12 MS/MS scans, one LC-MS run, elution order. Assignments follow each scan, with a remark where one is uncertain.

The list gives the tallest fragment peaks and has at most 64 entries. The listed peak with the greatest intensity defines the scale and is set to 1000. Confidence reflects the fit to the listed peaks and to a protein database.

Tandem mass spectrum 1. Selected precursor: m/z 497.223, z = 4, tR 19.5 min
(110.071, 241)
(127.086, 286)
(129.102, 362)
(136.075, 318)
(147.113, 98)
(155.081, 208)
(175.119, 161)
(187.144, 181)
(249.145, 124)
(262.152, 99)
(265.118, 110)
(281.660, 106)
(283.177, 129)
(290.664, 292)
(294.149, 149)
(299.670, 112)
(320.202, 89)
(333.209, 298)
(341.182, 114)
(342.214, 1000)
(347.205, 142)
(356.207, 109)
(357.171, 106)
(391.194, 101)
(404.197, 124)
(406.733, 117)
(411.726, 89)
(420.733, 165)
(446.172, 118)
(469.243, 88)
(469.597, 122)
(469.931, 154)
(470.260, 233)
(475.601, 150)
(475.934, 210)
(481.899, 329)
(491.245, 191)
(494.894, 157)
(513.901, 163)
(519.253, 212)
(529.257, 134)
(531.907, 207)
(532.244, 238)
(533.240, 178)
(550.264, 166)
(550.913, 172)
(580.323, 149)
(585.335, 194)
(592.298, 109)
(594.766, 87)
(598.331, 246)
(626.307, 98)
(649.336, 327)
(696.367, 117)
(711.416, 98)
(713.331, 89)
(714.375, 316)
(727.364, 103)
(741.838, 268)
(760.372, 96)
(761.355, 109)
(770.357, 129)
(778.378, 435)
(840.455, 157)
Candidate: GPYE(cam)SGSGHSSGLGHQESR
P(correct): 0.35
Other possibilities: GPYESGSGH(cam)SSGLGHQESR (0.15); (cam)-GPYESGSGHSSGLGHQESR (0.15); GPYESGSGHSSGLGH(cam)QESR (0.10)
Positional isomers that this scan does not fully resolve.
Neutral mass: 1984.863 Da
Annotation for the first candidate: immonium Y at 136.075 | a2 at 127.086 | y15(2+) at 741.838 | immonium H at 110.071 | y4 at 519.253 | b2 at 155.081 | y1 at 175.119 | y15(3+) at 494.894 | y10(2+) at 529.257 | y6(2+) at 357.171 | y3 at 391.194 | y2 at 262.152 | y6 at 713.331

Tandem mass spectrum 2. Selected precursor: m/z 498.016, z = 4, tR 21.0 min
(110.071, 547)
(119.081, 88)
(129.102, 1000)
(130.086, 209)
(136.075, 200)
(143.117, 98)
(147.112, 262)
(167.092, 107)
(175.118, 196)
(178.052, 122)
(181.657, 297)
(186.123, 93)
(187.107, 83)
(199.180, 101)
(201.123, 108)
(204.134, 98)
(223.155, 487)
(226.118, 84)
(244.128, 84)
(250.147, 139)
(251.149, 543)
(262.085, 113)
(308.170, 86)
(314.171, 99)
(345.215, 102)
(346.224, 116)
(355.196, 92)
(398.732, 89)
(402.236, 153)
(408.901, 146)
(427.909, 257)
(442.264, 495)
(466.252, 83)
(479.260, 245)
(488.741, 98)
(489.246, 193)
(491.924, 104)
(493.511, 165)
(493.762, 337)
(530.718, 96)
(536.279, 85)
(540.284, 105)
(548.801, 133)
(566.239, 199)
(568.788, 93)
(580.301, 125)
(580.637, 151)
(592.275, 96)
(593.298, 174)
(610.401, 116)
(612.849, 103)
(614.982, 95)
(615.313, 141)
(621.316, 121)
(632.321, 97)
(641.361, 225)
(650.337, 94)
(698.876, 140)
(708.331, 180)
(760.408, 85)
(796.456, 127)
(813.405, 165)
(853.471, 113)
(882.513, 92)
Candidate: HLLDNDGKD(cam)KPEKPPTK
P(correct): 0.45
Other possibilities: HLLDNDGKDK(cam)PEKPPTK (0.20)
Positional isomers that this scan does not fully resolve.
Neutral mass: 1988.035 Da
Annotation for the first candidate: y1-H2O at 129.102 | immonium H at 110.071 | b2 at 251.149 | y4 at 442.264 | a2 at 223.155 | precursor-NH3(4+) at 493.762 | y1 at 147.112 | y11(3+) at 427.909 | b4 at 479.260 | y11(2+) at 641.361 | y1-NH3 at 130.086 | b6 at 708.331 | b5 at 593.298 | y14(2+) at 813.405 | precursor-H2O(4+) at 493.511 | y15(3+) 13C at 580.637 | y10(3+) at 408.901 | b16(3+) 13C at 615.313 | y12(2+) at 698.876 | y9(2+) at 548.801 | y7 at 796.456 | y15(3+) at 580.301 | b3-H2O at 346.224 | y9-NH3(2+) at 540.284 | y10(2+) at 612.849 | y3 at 345.215 | b16(3+) at 614.982 | internal GK at 186.123 | internal KPE at 355.196 | y7(2+) at 398.732 | y12(3+) at 466.252

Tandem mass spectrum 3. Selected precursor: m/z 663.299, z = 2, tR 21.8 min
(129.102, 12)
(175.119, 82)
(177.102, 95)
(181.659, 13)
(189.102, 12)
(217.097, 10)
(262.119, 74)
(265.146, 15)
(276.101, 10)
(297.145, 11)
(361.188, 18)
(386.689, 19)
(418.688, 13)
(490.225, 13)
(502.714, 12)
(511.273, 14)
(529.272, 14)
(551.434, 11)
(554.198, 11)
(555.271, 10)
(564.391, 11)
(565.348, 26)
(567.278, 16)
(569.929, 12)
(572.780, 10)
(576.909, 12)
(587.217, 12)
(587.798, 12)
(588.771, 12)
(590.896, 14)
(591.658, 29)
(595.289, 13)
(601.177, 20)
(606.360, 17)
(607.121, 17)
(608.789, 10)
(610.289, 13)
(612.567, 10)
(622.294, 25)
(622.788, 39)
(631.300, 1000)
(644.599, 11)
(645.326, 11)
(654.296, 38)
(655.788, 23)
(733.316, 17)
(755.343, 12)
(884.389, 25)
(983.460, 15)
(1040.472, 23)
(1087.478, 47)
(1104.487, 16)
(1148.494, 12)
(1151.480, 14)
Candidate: (cam)-FGVEQDRM(ox)DR
P(correct): 0.65
Neutral mass: 1324.583 Da
Annotation: precursor-CH4SO(2+) at 631.300 | a1 at 177.102 | y1 at 175.119 | b2 at 262.119 | b9-CH4SO at 1087.478 | precursor-H2O(2+) at 654.296 | y6-CH4SO(2+) at 386.689 | b3 at 361.188 | b6 at 733.316 | b9 at 1151.480 | y6(2+) at 418.688 | b4 at 490.225

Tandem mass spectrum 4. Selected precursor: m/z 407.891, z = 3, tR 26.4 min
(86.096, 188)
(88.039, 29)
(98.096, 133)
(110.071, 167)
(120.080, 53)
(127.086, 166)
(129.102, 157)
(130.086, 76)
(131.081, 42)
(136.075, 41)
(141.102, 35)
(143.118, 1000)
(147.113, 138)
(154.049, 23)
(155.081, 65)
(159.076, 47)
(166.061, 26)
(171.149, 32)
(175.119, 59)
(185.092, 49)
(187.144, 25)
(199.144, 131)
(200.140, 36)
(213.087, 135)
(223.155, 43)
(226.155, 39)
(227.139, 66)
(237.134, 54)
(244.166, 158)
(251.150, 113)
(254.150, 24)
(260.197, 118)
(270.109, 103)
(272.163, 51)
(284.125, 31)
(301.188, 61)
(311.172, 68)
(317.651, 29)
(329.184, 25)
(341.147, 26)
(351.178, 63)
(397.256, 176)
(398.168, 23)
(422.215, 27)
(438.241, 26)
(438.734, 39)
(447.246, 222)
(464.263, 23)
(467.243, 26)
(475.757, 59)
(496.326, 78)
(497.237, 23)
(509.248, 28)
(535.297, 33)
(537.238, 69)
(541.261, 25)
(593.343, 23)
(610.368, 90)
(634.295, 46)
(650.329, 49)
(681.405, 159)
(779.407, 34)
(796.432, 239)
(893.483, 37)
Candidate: (cam)-ITGPDANVHLK
P(correct): 0.70
Neutral mass: 1220.651 Da
Annotation: a1 at 143.118 | y7 at 796.432 | y8(2+) at 447.246 | immonium L/I at 86.096 | y3 at 397.256 | immonium H at 110.071 | internal GP-CO at 127.086 | y6 at 681.405 | a2 at 244.166 | y1-H2O at 129.102 | y1 at 147.113 | internal PD at 213.087 | y2 at 260.197 | internal HL at 251.150 | internal GPD at 270.109 | y5 at 610.368 | y4 at 496.326 | y1-NH3 at 130.086 | b3-H2O at 311.172 | internal GP at 155.081 | internal NVH at 351.178 | a3 at 301.188 | y9(2+) at 475.757 | internal VH at 237.134 | b2 at 272.163 | internal PD-CO at 185.092 | internal TG at 159.076 | internal PDANVH at 634.295 | internal HL-CO at 223.155 | internal TG-CO at 131.081 | y8-NH3(2+) at 438.734 | y8 at 893.483 | y7-NH3 at 779.407 | internal PDA at 284.125 | immonium D at 88.039 | internal ANVH at 422.215 | y8-H2O(2+) at 438.241 | y9-NH3(2+) at 467.243 | internal GPDA at 341.147 | b3 at 329.184 | b5 at 541.261 | b2-H2O at 254.150 | y5-NH3 at 593.343 | internal PDAN at 398.168 | internal PDANV at 497.237 | internal NVHL at 464.263

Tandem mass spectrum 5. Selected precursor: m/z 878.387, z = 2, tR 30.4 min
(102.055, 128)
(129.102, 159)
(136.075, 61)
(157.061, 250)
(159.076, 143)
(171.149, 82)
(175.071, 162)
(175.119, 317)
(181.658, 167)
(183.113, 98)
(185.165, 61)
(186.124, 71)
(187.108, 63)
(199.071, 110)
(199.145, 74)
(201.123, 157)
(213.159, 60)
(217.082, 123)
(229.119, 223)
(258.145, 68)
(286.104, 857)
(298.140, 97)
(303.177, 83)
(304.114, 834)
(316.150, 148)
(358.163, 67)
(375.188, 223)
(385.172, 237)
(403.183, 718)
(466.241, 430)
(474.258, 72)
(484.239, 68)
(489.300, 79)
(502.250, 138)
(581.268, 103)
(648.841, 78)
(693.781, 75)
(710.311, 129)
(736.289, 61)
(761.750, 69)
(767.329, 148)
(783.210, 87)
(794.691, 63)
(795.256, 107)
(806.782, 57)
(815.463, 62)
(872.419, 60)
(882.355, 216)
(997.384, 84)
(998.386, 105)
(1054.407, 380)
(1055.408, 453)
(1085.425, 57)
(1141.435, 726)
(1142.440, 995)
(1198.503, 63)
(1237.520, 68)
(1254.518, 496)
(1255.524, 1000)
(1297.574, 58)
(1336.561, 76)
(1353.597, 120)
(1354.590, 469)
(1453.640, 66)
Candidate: SSEVVLSGDDE(cam)DYQR
P(correct): 0.35
Other possibilities: SSEVVLSGDD(cam)EDYQR (0.35)
Positional isomers that this scan does not fully resolve.
Neutral mass: 1754.759 Da
Annotation for the first candidate: y9 13C at 1142.440 | b3-H2O at 286.104 | b3 at 304.114 | y9 at 1141.435 | b4 at 403.183 | y10 at 1254.518 | y8 13C at 1055.408 | y3 at 466.241 | y8 at 1054.407 | y1 at 175.119 | b2-H2O at 157.061 | b4-H2O at 385.172 | internal EV at 229.119 | a4 at 375.188 | y6 at 882.355 | b2 at 175.071 | internal LS at 201.123 | y5 at 767.329 | internal SEV at 316.150 | b5 at 502.250 | immonium E at 102.055 | internal SE at 217.082 | y11 at 1353.597 | internal SE-H2O at 199.071 | y7 13C at 998.386 | y4 at 581.268 | internal LS-H2O at 183.113 | internal SEV-H2O at 298.140 | y7 at 997.384 | y2 at 303.177 | internal VV-CO at 171.149 | y11-NH3 at 1336.561 | internal VV at 199.145 | a5 at 474.258 | internal LSG at 258.145 | b5-H2O at 484.239 | internal VL-CO at 185.165 | immonium Y at 136.075 | internal VL at 213.159

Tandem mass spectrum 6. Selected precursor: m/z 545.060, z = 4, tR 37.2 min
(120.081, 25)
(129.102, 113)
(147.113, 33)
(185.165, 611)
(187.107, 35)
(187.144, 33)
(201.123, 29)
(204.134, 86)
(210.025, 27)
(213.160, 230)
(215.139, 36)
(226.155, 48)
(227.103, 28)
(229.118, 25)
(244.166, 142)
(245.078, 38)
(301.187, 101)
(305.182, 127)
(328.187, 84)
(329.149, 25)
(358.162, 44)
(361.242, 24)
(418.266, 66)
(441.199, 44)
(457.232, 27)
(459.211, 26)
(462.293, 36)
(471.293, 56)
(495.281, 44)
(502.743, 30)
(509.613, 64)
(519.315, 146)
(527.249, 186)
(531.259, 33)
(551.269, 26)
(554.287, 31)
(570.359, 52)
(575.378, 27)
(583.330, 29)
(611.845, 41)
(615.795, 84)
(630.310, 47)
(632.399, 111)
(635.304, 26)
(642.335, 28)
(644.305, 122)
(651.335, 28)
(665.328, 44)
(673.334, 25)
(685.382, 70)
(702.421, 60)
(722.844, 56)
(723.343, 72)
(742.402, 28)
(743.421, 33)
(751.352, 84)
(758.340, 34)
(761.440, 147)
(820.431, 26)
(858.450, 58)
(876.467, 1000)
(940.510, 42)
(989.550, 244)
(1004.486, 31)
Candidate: (cam)-IKGDLDISIPKPEGDLKGPK
P(correct): 0.25
Other possibilities: IKGDLDISIPK(cam)PEGDLKGPK (0.10)
Positional isomers that this scan does not fully resolve.
Neutral mass: 2176.211 Da
Annotation for the first candidate: y2 at 244.166 | y1-H2O at 129.102 | y3 at 301.187 | y2-H2O at 226.155 | y9 at 940.510 | y1 at 147.113 | y11(2+) at 583.330

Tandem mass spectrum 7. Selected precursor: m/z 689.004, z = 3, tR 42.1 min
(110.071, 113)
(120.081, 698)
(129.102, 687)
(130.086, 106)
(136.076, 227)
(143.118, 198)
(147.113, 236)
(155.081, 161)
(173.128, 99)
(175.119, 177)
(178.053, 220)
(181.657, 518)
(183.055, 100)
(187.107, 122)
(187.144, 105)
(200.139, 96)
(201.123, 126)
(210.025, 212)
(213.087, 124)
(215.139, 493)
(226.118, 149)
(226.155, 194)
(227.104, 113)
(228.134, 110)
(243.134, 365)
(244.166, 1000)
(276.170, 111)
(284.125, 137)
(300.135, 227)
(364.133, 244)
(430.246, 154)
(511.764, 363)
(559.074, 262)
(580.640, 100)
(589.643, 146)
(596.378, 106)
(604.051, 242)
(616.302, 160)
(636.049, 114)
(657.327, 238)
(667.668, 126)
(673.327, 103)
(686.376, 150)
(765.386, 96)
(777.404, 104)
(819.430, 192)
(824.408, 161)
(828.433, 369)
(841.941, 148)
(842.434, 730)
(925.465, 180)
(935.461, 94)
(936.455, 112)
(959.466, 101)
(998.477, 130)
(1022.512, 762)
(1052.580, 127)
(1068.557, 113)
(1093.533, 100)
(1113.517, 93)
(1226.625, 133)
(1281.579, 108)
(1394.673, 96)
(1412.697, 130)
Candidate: FSM(ox)PGFKGEGPEVDVS(fo)LPK
P(correct): 0.35
Neutral mass: 2063.990 Da
Annotation: y2 at 244.166 | y16(2+) at 842.434 | immonium F at 120.081 | y1-H2O at 129.102 | b3-H2O at 364.133 | y1 at 147.113 | y2-H2O at 226.155 | internal PGFK at 430.246 | y6 at 686.376 | internal EGP at 284.125 | precursor-CH4SO(3+) at 667.668 | y10 at 1068.557 | y1-NH3 at 130.086 | y18(2+) at 959.466

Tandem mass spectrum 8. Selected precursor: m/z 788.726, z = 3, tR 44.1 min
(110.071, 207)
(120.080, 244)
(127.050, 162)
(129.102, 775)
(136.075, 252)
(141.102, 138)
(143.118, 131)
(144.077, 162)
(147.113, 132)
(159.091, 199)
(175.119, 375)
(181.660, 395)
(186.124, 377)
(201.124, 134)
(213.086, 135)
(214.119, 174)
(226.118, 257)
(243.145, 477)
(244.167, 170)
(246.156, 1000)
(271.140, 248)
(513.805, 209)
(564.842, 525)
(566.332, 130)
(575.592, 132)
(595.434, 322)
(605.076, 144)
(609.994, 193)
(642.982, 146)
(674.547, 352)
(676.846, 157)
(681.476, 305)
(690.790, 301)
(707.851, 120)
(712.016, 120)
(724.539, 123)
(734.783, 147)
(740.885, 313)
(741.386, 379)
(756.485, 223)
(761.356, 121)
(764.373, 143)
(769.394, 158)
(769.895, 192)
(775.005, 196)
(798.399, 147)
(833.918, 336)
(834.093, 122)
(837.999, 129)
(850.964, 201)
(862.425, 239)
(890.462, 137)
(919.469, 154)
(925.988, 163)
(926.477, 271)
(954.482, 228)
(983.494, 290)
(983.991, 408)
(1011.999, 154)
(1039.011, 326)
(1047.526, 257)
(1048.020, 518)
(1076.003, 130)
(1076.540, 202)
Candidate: (cam)-NVQDAIADAEQRGEHALKDAR
P(correct): 0.15
Other possibilities: NVQD(cam)AIADAEQRGEHALKDAR (0.10)
Positional isomers that this scan does not fully resolve.
Neutral mass: 2363.156 Da
Annotation for the first candidate: y2 at 246.156 | y19(2+) 13C at 1048.020 | a2 at 243.145 | y18(2+) 13C at 983.991 | a7 at 741.386 | y1 at 175.119 | y15(2+) at 833.918 | y19-NH3(2+) at 1039.011 | y13(2+) at 740.885 | y18(2+) at 983.494 | y19(2+) at 1047.526 | b2 at 271.140 | immonium H at 110.071 | y17(2+) at 925.988 | a1 at 144.077 | b7 at 769.394 | y14(2+) at 798.399 | y16(2+) at 890.462

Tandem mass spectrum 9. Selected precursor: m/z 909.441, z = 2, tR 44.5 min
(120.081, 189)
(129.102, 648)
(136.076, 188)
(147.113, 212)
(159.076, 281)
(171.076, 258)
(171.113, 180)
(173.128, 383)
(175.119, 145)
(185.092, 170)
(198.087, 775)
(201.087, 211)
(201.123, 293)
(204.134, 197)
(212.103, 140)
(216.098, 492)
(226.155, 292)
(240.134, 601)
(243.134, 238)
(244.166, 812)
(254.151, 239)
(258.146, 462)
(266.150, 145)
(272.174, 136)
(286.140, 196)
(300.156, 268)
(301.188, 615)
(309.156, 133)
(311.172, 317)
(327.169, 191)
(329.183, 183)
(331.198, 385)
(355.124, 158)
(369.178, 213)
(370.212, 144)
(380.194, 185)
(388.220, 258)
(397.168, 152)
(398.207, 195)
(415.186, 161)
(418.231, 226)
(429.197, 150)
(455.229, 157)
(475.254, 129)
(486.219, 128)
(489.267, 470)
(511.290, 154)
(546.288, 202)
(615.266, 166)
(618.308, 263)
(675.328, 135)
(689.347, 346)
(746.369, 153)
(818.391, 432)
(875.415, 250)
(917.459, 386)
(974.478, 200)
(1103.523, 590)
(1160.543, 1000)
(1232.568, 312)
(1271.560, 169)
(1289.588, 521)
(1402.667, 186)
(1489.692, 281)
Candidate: ASLGSLEGE(cam)VEAEASSPK
P(correct): 0.50
Other possibilities: ASLGSLE(cam)GEVEAEASSPK (0.10)
Positional isomers that this scan does not fully resolve.
Neutral mass: 1816.867 Da
Annotation for the first candidate: y11 at 1160.543 | y2 at 244.166 | y1-H2O at 129.102 | a4 at 301.188 | internal SLG-H2O at 240.134 | y10 at 1103.523 | y12 at 1289.588 | y5 at 489.267 | internal SLG at 258.146 | y8 at 818.391 | y9 at 917.459 | y3 at 331.198 | internal SL-CO at 173.128 | y7 at 689.347 | b4-H2O at 311.172 | internal SL at 201.123 | y2-H2O at 226.155 | y14 at 1489.692 | b2 at 159.076 | internal LEG at 300.156 | y6 at 618.308 | b3-H2O at 254.151 | internal LE at 243.134 | y4 at 418.231 | y1 at 147.113 | internal EA at 201.087 | internal E(cam)V at 286.140 | b5-H2O at 398.207 | y13 at 1402.667 | b4 at 329.183 | internal LG at 171.113 | internal SP at 185.092 | b6-H2O at 511.290 | internal VEAE at 429.197 | internal LEGE(cam) at 486.219

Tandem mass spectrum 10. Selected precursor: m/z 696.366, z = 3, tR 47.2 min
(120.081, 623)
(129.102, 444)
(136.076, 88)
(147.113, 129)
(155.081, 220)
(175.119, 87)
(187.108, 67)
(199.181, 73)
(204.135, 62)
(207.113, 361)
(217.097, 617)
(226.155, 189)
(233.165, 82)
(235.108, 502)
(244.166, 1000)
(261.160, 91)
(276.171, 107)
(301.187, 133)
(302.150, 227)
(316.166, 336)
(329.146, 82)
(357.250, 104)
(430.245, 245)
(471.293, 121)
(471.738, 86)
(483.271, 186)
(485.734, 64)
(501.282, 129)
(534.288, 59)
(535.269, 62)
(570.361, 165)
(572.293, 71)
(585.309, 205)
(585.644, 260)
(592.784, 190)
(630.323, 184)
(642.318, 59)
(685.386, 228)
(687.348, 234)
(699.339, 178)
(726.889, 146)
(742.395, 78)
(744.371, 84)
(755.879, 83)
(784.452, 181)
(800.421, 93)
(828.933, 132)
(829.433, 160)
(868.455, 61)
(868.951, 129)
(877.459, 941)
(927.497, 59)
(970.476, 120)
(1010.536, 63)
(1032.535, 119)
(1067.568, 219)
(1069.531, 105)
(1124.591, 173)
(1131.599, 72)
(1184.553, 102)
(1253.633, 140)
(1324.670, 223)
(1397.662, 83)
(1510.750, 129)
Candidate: FSVPGFKAEGPE(cam)VDVNLPK
P(correct): 0.60
Other possibilities: FSVPGFKAE(cam)GPEVDVNLPK (0.10)
Positional isomers that this scan does not fully resolve.
Neutral mass: 2086.076 Da
Annotation for the first candidate: y2 at 244.166 | y16(2+) at 877.459 | immonium F at 120.081 | b2-H2O at 217.097 | b2 at 235.108 | y1-H2O at 129.102 | a2 at 207.113 | b3-H2O at 316.166 | y16(3+) 13C at 585.644 | internal PGFK at 430.245 | y6 at 685.386 | internal PGF at 302.150 | y12 at 1324.670 | internal PG at 155.081 | y9 at 1067.568 | y16(3+) at 585.309 | y2-H2O at 226.155 | internal PGFKAE at 630.323 | y7 at 784.452 | y10 at 1124.591 | y5 at 570.361 | y15(2+) 13C at 829.433 | y13(2+) at 726.889 | y11 at 1253.633 | y15(2+) at 828.933 | y16-NH3(2+) at 868.951 | y1 at 147.113 | internal PGFKA at 501.282 | y4 at 471.293 | internal FK at 276.171 | y3 at 357.250 | y14(2+) at 800.421 | internal DVN at 329.146 | internal SV at 187.108 | y16-H2O(2+) at 868.455 | y9(2+) at 534.288

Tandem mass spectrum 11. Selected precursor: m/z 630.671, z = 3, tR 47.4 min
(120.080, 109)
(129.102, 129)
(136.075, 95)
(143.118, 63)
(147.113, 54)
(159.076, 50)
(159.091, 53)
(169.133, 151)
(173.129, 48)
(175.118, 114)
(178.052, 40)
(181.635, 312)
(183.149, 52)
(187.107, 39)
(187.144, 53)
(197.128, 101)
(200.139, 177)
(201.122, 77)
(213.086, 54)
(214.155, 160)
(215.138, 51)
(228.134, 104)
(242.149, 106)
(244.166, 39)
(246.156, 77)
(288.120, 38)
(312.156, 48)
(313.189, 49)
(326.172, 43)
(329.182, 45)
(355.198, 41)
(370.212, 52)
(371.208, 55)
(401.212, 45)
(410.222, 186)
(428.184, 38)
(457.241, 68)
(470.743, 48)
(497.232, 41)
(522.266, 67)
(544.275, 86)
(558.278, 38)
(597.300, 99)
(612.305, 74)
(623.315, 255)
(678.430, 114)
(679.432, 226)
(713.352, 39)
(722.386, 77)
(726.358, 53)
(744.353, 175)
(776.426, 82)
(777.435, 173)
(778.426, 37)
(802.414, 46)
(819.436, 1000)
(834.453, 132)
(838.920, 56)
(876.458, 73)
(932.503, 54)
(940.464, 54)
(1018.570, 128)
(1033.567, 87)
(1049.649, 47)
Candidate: (cam)-AVTQSAEITIPVTFEAR
P(correct): 0.75
Neutral mass: 1888.991 Da
Annotation: y7 at 819.436 | y5 at 623.315 | y7(2+) at 410.222 | a2 at 200.139 | b7 at 744.353 | internal PV-CO at 169.133 | y1 at 175.118 | immonium F at 120.080 | b2 at 228.134 | internal PV at 197.128 | b6-H2O at 597.300 | y9 at 1033.567 | b5 at 544.275 | y6 at 722.386 | y2 at 246.156 | internal VT at 201.122 | b4 at 457.241 | y4 at 522.266 | b9-H2O at 940.464 | internal IT-CO at 187.144 | internal IT at 215.138 | internal SA at 159.076 | internal VT-CO at 173.129 | y7-NH3 at 802.414 | b3 at 329.182 | y7-H2O(2+) at 401.212 | internal SAE at 288.120

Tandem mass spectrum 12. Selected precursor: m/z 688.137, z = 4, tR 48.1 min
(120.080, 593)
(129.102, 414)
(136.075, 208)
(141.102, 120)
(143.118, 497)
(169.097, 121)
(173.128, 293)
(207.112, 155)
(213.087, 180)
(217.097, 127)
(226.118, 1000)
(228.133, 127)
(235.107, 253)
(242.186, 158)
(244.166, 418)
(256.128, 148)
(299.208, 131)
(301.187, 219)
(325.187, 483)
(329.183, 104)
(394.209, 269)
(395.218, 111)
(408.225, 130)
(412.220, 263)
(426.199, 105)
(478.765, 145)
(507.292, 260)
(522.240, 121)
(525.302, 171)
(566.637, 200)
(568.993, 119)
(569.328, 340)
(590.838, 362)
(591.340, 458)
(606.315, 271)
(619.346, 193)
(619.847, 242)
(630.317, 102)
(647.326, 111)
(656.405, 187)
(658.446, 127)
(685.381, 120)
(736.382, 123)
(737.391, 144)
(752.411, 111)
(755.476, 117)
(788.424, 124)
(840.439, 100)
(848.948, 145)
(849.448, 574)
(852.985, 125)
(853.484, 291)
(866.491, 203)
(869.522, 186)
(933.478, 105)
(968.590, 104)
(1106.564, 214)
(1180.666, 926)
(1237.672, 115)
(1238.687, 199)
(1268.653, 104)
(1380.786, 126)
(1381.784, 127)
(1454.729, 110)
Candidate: (cam)-IKAPSFSVSAPQVSIPDVNVNLKGPK
P(correct): 0.25
Other possibilities: IK(cam)APSFSVSAPQVSIPDVNVNLKGPK (0.10)
Positional isomers that this scan does not fully resolve.
Neutral mass: 2748.519 Da
Annotation for the first candidate: y11 at 1180.666 | immonium F at 120.080 | a1 at 143.118 | internal PQV at 325.187 | y11(2+) 13C at 591.340 | y2 at 244.166 | y1-H2O at 129.102 | y11(2+) at 590.838 | internal PQVS at 412.220 | y3 at 301.187 | y6 at 656.405 | y8 at 869.522 | internal PQVSI at 525.302 | internal APS at 256.128 | b9-H2O(2+) at 478.765 | b2 at 299.208 | y13 13C at 1381.784 | y13 at 1380.786 | y16(2+) at 852.985 | b7 at 788.424 | b13(2+) at 685.381 | b2-H2O(2+) at 141.102 | y16(3+) at 568.993 | y7 at 755.476 | internal PDVN at 426.199 | y9 at 968.590

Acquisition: Sampled organism(s): Mus musculus. Recorded for this sample: material: keratinocytes; genotype: Cre-inducible TurboID-MAP3K1 transgenic. The digest was prepared with trypsin. Tandem mass spectra were obtained on Orbitrap Eclipse by means of HCD fragmentation.